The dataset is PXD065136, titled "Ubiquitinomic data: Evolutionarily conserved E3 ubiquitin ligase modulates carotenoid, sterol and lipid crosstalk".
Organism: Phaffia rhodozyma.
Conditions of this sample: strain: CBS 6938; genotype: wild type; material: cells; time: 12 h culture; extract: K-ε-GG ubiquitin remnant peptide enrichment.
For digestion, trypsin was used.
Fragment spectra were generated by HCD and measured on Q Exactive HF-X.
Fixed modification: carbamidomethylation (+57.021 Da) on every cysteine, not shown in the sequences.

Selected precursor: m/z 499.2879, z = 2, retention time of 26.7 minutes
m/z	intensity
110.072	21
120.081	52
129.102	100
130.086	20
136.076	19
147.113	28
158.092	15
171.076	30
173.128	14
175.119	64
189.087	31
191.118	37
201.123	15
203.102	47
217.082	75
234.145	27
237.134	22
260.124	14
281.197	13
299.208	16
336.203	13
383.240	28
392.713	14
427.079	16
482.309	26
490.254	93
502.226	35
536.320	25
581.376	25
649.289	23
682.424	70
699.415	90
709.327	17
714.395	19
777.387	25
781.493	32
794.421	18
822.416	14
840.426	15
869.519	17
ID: TDVTVVHVK, probability 0.99
Elemental formula: C44H76N12O14 | Theoretical neutral mass: 996.5604 Da | Mass error: +0.9 ppm | Bonds covered: 6 of 8 | Protein match: Predicted panthothenate kinase/uridine kinase-related protein (A0A0F7SJK7) | Protein's organism: Phaffia rhodozyma | Neutral mass: 996.561 Da | Order not shown by the fragments: T1-D2, H7-V8
What each peak is: immonium H 110.07 | y1-H2O 129.10 | y1-NH3 130.09 | y1 147.11 | a2 189.09 | b2 217.08 | int VVH 336.20 | y3 383.24 | y4 482.31 | y5 581.38 | y6 682.42 | y7 781.49